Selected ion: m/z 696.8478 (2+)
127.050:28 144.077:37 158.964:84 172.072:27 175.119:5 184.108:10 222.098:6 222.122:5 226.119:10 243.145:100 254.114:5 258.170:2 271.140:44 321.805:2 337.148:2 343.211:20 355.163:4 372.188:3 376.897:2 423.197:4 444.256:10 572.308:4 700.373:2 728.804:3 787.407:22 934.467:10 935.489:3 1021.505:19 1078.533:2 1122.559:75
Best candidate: (cam)-NVTSFSQQTPAR
Chance of being right: 80%
Alternative assignments: something unlisted (20%)
Ions assigned:
175.119 → y1
343.211 → y3
444.256 → y4
700.373 → y6
787.407 → y7
934.467 → y8
1021.505 → y9
1122.559 → y10
172.072 → b1
271.140 → b2
372.188 → b3
254.114 → b2-NH3
355.163 → b3-NH3
144.077 → a1
243.145 → a2

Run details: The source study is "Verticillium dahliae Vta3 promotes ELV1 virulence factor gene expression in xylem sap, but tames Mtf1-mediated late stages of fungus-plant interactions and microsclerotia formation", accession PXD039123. The biological material was derived from Verticillium dahliae JR2. Sample details: strain: JR2; material: mycelium; medium: potato dextrose medium; time: 5 days growth; extract: GFP-Trap pull-down eluate. Protease used: trypsin. Note that the instrument was Q Exactive HF. These are deconvoluted peaks, so an ion of higher charge, the precursor included, can appear at its 1+ m/z.